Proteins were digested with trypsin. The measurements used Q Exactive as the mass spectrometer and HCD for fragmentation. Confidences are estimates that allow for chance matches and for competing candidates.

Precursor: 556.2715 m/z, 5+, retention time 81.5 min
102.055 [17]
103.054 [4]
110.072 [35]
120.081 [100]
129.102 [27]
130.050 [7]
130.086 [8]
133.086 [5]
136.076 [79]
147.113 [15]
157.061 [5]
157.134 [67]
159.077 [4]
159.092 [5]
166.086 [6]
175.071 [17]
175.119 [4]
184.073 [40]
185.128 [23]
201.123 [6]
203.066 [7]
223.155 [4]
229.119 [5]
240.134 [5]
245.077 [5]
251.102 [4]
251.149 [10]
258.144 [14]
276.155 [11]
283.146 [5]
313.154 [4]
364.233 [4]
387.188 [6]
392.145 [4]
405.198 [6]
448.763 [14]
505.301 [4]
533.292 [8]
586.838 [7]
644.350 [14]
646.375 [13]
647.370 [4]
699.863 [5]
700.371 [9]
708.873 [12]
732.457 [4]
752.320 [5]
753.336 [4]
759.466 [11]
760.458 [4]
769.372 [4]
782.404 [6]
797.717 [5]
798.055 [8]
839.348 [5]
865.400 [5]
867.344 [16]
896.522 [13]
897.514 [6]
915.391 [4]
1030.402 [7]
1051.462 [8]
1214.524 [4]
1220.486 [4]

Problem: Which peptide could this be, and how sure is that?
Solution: ALDSSYREEYFEDYLHLLKEEK
ID confidence: 0.99
Could also be: -

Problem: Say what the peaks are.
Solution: imm. E at 102.055 | imm. H at 110.072 | imm. F at 120.081 | y1-H2O at 129.102 | y1-NH3 at 130.086 | imm. Y at 136.076 | y1 at 147.113 | internal SS-H2O at 157.061 | a2 at 157.134 | internal SS at 175.071 | b2 at 185.128 | internal LD-CO at 201.123 | internal DS at 203.066 | internal LH-CO at 223.155 | internal LD at 229.119 | internal ED at 245.077 | internal SY at 251.102 | internal LH at 251.149 | y2-H2O at 258.144 | y2 at 276.155 | internal LHL at 364.233 | b4 at 387.188 | internal FED at 392.145 | y3 at 405.198 | y7++ at 448.763 | y8++ at 505.301 | y4 at 533.292 | y9++ at 586.838 | y10++ at 644.350 | y5 at 646.375 | y11-H2O++ at 699.863 | y11++ at 708.873 | y6 at 759.466 | y12++ at 782.404 | y18+++ at 797.717 | y18+++ isotope at 798.055 | y7 at 896.522 | b9 at 1051.462 | b10 at 1214.524

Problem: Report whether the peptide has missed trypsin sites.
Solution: The count is 2, after R7 and K19.

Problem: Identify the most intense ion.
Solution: The peak at m/z 120.081 is the ion imm. F, which here means the immonium ion of phenylalanine.

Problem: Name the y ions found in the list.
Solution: y1, y2, y3, y4, y5, y6, y7, y8, y9, y10, y11, y12 and y18.

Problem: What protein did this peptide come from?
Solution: Factor interacting with poly(A) polymerase 1 (Fip1, Q9VN31), residues 566 to 587.